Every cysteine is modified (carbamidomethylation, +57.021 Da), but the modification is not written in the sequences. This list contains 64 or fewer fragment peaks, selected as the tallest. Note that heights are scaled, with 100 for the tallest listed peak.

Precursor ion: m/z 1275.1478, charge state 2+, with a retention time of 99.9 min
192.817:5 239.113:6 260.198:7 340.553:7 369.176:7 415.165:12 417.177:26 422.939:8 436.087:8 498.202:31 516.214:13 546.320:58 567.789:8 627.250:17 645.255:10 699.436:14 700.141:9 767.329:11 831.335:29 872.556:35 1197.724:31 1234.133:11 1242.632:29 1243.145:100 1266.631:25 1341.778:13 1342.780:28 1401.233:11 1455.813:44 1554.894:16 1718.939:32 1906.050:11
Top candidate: QMGVTEWYVNGSPIDTLREILK
Match confidence: 0.90
Mods: none; Precursor neutral mass: 2548.281 Da; Order not fixed by the main ion series: Q1-Y8, G11-S12, P13-D15, T16-I20, L21-K22
Fragment annotation: y2 260.198, y7 872.556, y10 1197.724, y12 1341.778, y13 1455.813, y14 1554.894, internal TEW 417.177

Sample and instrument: Origin (species): Homo sapiens. Recorded for this sample: strain: U2OS; treatment: hydroxyurea; time: 24 h; extract: His10-SUMO-2 conjugate purification (denaturing). The proteins were cleaved with trypsin. MS2 fragmentation method: HCD.